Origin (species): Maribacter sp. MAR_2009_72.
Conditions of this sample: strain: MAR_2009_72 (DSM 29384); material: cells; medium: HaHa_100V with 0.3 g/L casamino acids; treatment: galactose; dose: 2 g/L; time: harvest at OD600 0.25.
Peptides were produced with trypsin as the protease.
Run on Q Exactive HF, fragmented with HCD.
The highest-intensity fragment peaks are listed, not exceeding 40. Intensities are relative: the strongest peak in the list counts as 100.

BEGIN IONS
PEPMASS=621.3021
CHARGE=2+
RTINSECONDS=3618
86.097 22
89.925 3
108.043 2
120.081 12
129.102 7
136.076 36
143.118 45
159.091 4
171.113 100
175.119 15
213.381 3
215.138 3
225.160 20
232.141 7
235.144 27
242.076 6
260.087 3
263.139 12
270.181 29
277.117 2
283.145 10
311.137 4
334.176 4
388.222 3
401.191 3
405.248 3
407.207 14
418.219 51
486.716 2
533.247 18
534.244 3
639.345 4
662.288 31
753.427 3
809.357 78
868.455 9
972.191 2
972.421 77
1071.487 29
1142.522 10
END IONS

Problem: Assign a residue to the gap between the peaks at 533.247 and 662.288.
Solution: With a residue mass of 129.043, glutamate (E) matches the gap of 129.041.

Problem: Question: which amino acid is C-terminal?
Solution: Arginine, R.

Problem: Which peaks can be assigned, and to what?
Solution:
120.081: imm(F)
136.076: imm(Y)
143.118: a2
159.091: imm(W)
171.113: b2
175.119: y1
232.141: y2
235.144: VY-CO internal
263.139: VY internal
270.181: b3
277.117: FE internal
283.145: YF-CO internal
311.137: YF internal
334.176: AVY internal
401.191: y3-NH3
418.219: y3
486.716: y7++
533.247: y4
662.288: y5
809.357: y6
972.421: y7
1071.487: y8
1142.522: y9

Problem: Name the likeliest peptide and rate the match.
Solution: VAVYFEDWGR (confident, 99%)